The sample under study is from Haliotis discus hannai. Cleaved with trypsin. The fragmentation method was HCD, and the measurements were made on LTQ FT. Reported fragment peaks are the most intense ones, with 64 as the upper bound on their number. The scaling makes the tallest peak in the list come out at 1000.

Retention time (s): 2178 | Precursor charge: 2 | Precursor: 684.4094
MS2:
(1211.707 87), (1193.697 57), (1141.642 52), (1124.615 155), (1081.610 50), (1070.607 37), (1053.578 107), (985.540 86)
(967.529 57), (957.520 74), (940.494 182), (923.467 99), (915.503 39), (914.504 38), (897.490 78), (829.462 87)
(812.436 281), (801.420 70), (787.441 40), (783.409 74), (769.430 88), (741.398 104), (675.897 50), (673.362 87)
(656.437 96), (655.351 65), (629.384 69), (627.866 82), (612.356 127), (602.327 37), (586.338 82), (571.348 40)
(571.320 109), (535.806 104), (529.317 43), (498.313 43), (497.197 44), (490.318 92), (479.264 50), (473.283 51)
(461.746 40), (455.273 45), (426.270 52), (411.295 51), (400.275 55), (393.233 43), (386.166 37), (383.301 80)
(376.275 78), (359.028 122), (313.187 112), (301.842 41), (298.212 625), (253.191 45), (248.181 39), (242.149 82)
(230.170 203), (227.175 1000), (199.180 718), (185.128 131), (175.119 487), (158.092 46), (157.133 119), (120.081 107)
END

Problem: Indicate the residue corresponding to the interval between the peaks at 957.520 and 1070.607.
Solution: gap=113.087; residue=leucine or isoleucine (L/I); residue mass=113.084

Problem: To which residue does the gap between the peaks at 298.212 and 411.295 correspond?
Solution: The peaks are 113.083 apart, matching leucine or isoleucine (L/I) with residue mass 113.084.

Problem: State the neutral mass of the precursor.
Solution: 1366.804 Da, i.e. (m/z − 1.00728) × 2.

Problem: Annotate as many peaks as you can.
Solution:
175.119,y1
629.384,y5
829.462,y7
957.520,y8
479.264,y8 2+
1070.607,y9
535.806,y9 2+
1141.642,y10
571.320,y10 2+
627.866,y11 2+
227.175,b2
298.212,b3
411.295,b4
1193.697,b11
158.092,y1-NH3
498.313,y4-NH3
612.356,y5-NH3
741.398,y6-NH3
812.436,y7-NH3
940.494,y8-NH3
1053.578,y9-NH3
1124.615,y10-NH3
199.180,a2
383.301,a4
675.897,precursor-NH3 2+
157.133,LA-CO internal
185.128,LA internal
242.149,LQ internal
313.187,ALQ internal
386.166,AENA internal
426.270,LALQ internal
455.273,NALR internal

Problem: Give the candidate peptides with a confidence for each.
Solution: LLALQAENALRR
Est. probability: 0.99

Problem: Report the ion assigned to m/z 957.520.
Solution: m/z 957.520 = y8; the last 8 residues (QAENALRR), charge 1+.

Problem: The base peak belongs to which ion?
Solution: The peak at m/z 227.175 comes from b2, that is, the first 2 residues (LL), charge 1+.

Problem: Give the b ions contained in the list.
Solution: b2, b3, b4 and b11.